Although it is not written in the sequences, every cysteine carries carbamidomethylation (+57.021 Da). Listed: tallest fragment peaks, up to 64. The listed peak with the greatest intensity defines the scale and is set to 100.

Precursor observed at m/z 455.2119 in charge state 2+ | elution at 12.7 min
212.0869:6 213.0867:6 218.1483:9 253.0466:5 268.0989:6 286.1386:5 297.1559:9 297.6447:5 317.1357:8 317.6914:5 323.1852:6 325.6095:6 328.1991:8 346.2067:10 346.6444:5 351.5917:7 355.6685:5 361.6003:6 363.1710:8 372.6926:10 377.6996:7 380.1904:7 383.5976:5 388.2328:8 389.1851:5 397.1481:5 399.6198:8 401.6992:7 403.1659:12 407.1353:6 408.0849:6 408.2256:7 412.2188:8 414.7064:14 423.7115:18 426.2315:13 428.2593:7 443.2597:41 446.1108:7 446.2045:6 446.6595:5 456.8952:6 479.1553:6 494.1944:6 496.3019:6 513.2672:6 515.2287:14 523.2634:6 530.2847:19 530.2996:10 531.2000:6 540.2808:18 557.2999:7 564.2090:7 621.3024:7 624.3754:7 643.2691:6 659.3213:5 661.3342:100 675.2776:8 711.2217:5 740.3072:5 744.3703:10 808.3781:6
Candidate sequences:
1. TM(ox)MSPQAK (confidence 95%)
Mass error: -0.4 ppm
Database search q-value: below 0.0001
Precursor neutral mass: 908.409 Da
Residues whose order the peaks leave open: A7-K8
Interpreted peaks:
661.3342,y6
443.2597,y4
426.2315,y4-NH3
403.1659,b4-CH4SO
346.2067,y3
530.2996,y5
744.3703,y7-CH4SO
218.1483,y2
297.1559,internal-PQA
328.1991,y3-H2O
564.2090,b5
513.2672,y5-NH3
808.3781,y7
446.2045,p-H2O++

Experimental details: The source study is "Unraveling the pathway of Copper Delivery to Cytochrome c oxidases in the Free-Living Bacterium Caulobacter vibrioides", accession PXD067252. The sample material stems from Caulobacter vibrioides NA1000. Enzymatic digestion was performed using trypsin. Measured on timsTOF Pro.